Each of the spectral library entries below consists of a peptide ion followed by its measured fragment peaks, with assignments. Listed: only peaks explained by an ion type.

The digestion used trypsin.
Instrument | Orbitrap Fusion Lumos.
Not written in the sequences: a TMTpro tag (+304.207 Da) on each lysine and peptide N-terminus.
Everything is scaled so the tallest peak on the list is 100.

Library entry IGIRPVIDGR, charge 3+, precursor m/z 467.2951
158.092 / 6 y1-17;
175.119 / 7 y1;
215.113 / 4 y2-17;
232.140 / 100 y2;
328.690 / 3 y6^2;
330.140 / 4 y3-17;
347.166 / 6 y3;
372.755 / 11 b4^2;
418.298 / 7 b1;
425.240 / 3 int(PVID);
460.250 / 6 y4;
470.815 / 6 b6^2;
475.319 / 17 b2;
559.316 / 4 y5;
584.871 / 42 b8^2;
588.400 / 5 b3;
613.377 / 6 b9^2;
656.371 / 37 y6;
727.476 / 6 b4-17;
795.446 / 4 y7-17;
965.550 / 18 y9-17
How sure: 0.99

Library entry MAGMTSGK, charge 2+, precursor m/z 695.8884
305.215 / 35 whole tag;
408.260 / 27 a1;
436.254 / 100 b1;
451.320 / 40 y1;
507.291 / 34 b2;
508.342 / 36 y2;
564.314 / 44 b3;
595.374 / 45 y3;
796.398 / 23 b5;
884.476 / 48 y6;
940.452 / 18 b7;
955.523 / 53 y7
How sure: 0.99